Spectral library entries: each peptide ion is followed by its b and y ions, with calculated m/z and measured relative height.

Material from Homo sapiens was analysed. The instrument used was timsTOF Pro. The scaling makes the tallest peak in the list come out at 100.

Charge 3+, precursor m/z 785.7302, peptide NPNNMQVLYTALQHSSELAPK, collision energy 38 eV
244.166 55 y(2)
315.203 37 y(3)
326.146 46 b(3)
428.287 54 y(4)
440.189 63 b(4)
498.759 52 y(9)(2+)
555.301 43 y(10)(2+)
557.329 39 y(5)
571.229 66 b(5)
641.344 38 y(12)(2+)
644.361 33 y(6)
699.288 27 b(6)
722.875 61 y(13)(2+)
731.393 72 y(7)
779.417 100 y(14)(2+)
798.356 22 b(7)
828.951 12 y(15)(2+)
868.452 25 y(8)
892.981 38 y(16)(2+)
996.511 9 y(9)
1020.994 25 b(18)(2+)
1056.513 21 b(19)(2+)
1074.504 33 b(9)

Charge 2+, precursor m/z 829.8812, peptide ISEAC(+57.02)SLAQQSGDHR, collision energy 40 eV
312.178 50 y(2)
401.203 21 b(4)
484.226 40 y(4)
561.234 14 b(5)
571.258 68 y(5)
648.266 12 b(6)
699.317 31 y(6)
761.350 16 b(7)
827.375 100 y(7)
832.387 16 b(8)
898.413 36 y(8)
960.445 5 b(9)
1011.497 28 y(9)
1088.504 4 b(10)
1098.529 84 y(10)
1175.536 5 b(11)
1258.559 11 y(11)
1329.596 5 y(12)
1347.584 13 b(13)
1458.639 5 y(13)

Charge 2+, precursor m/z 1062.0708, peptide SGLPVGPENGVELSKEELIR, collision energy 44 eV
355.198 100 b(4)
454.266 53 b(5)
530.330 30 y(4)
659.372 44 y(5)
787.467 48 y(6)
874.499 60 y(7)
987.583 45 y(8)
1007.516 27 b(11)
1116.626 28 y(9)
1272.716 49 y(11)
1386.759 40 y(12)

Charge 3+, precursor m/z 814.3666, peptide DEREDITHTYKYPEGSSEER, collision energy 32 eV
304.162 65 y(2)
401.178 11 b(3)
445.696 100 y(8)(2+)
549.247 27 b(9)(2+)
630.778 63 b(10)(2+)
645.247 24 b(5)
664.290 50 y(6)
694.826 53 b(11)(2+)
723.331 74 y(12)(2+)
776.357 82 b(12)(2+)
791.860 12 y(13)(2+)
842.384 24 y(14)(2+)
859.379 24 b(7)
890.385 72 y(8)
1053.448 16 y(9)
1069.469 31 b(18)(2+)
1181.543 10 y(10)
1260.549 11 b(10)
1344.607 23 y(11)